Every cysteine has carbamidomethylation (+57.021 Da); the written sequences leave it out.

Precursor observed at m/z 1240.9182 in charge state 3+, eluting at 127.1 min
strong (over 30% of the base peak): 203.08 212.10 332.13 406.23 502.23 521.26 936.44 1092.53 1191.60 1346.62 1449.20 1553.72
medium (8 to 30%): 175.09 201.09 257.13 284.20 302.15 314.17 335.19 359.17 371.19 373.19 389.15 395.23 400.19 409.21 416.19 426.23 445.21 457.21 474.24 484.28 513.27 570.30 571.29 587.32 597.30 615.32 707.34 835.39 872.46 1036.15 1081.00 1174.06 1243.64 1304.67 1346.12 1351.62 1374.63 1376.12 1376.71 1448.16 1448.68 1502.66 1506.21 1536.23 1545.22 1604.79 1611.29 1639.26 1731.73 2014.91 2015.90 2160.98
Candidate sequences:
#1 MAELGLPNFGPTFSVSCGNHGGDALVGVTQWDATSK - confident, 99%
Chemical formula: C162H246N44O53S2
Mass error: -0.6 ppm
Backbone bonds with an ion: 18 of 35
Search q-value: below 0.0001
Observed mass: 3719.733 Da
Ion assignments:
175.09 → a2
201.09 → internal-AE
203.08 → b2
212.10 → internal-PN
284.20 → internal-LGL
314.17 → internal-AEL
332.13 → b3
335.19 → y3
359.17 → internal-PNF
371.19 → internal-AELG
406.23 → y4
416.19 → internal-TQW
445.21 → b4
474.24 → a5
502.23 → b5
521.26 → y5
587.32 → a6
597.30 → b6-H2O
615.32 → b6
707.34 → y6
835.39 → y7
936.44 → y8
1092.53 → y10
1191.60 → y11
1304.67 → y12
1346.12 → y26^2+
1374.63 → y27^2+
1448.16 → y28^2+
1545.22 → y30-NH3^2+
1553.72 → y30^2+
1604.79 → y16

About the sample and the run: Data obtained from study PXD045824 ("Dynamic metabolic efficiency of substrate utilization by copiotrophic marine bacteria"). The study's record names Alteromonas macleodii and Ruegeria pomeroyi DSS-3. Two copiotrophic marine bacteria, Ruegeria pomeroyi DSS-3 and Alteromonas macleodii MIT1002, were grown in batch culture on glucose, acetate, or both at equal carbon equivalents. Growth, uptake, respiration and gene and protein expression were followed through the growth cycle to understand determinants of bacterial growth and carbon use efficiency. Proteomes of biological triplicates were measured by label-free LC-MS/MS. Sample details: strain: DSS-3; material: cells; medium: glucose + acetate. Protease used: trypsin. Spectra from Orbitrap Fusion.